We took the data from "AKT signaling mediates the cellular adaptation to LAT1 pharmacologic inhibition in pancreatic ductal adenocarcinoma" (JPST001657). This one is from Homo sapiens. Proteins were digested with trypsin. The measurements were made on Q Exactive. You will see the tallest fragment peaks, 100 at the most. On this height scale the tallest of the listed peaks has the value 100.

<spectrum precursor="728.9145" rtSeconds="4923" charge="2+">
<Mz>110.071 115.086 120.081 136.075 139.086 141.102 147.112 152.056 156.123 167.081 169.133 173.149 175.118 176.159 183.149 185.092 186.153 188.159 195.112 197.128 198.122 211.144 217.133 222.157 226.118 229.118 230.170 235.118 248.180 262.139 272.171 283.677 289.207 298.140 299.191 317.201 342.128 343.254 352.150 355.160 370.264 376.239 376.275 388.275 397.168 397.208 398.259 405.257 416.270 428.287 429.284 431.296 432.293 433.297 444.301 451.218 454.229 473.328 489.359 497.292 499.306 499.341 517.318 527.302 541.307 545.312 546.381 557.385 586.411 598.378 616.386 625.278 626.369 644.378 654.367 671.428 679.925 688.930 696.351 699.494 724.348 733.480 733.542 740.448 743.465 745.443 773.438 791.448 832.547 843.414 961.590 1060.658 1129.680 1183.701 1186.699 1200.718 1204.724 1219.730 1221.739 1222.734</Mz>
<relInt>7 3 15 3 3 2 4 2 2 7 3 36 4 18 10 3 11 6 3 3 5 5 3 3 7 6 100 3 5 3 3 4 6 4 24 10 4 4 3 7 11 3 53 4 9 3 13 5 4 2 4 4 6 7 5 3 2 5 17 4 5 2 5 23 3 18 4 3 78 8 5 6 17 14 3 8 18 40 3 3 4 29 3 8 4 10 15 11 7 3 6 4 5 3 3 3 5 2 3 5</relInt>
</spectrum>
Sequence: [TMT6plex]-S[Phospho]VEVFPLK[TMT6plex]
Confidence in the match: 0.99
Modifications: a TMT 6/10/11-plex tag on the N-terminus, phosphorylation on S1 and a TMT 6/10/11-plex tag on K8 | Elemental formula: C60[13C]8H112N11[15N]2O19P | Precursor error: +0.0 ppm | Intensity explained: 45% | Bonds covered: 7 of 7 | Source protein: Protein FAM171A1 (FAM171A1, Q5VUB5) | Location: 460-467 | Protein's organism: Homo sapiens | Precursor neutral mass: 1455.814 Da | Order not fixed by the main ion series: none
Annotated peaks:
- 230.170: intact tag
- 586.411: y3+
- 376.275: y1+
- 733.480: y4+
- 527.302: b3-H3PO4+
- 679.925: precursor-H3PO4++
- 489.359: y2+
- 626.369: b4-H3PO4+
- 120.081: immonium F
- 773.438: b5-H3PO4+
- 398.259: b2-H3PO4+
- 397.168: b1+
- 832.547: y5+
- 625.278: b3+
- 961.590: y6+
- 1060.658: y7+
- 724.348: b4+
- 696.351: a4+